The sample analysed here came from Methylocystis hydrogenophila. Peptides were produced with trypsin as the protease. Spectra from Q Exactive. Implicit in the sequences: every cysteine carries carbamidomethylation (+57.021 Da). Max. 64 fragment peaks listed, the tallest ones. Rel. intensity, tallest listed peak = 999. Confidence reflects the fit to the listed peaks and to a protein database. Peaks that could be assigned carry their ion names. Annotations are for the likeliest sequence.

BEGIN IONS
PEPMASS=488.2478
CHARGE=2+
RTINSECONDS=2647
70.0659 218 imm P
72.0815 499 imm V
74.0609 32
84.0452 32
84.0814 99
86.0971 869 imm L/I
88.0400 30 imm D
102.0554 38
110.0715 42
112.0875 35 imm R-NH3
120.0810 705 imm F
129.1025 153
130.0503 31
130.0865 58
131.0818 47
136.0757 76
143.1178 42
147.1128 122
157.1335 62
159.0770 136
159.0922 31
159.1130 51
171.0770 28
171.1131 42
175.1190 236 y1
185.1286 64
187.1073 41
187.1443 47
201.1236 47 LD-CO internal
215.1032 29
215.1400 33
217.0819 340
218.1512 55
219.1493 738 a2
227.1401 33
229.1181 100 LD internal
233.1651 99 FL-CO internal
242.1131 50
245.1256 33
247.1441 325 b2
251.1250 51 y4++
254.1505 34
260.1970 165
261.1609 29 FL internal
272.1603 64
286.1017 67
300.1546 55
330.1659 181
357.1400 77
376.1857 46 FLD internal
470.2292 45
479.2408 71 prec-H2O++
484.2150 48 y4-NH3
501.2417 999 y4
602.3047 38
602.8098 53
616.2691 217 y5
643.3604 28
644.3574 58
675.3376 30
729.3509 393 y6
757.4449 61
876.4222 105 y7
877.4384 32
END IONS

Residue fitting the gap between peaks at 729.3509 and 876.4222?
A gap of 147.0713 fits phenylalanine (F), residue mass 147.0684.

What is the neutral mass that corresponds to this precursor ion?
From (m/z − 1.00728) × 2 we get 974.481 Da.

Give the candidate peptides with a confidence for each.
{"VFLDPNDR": "confident"}

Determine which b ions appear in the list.
b2.

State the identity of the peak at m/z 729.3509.
Ion: y6. m/z: 729.3509. Corresponds to the last 6 residues (LDPNDR), charge 1+.

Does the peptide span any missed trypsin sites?
No site was missed.

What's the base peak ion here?
m/z 501.2417 is due to y4, that is, the last 4 residues (PNDR), charge 1+.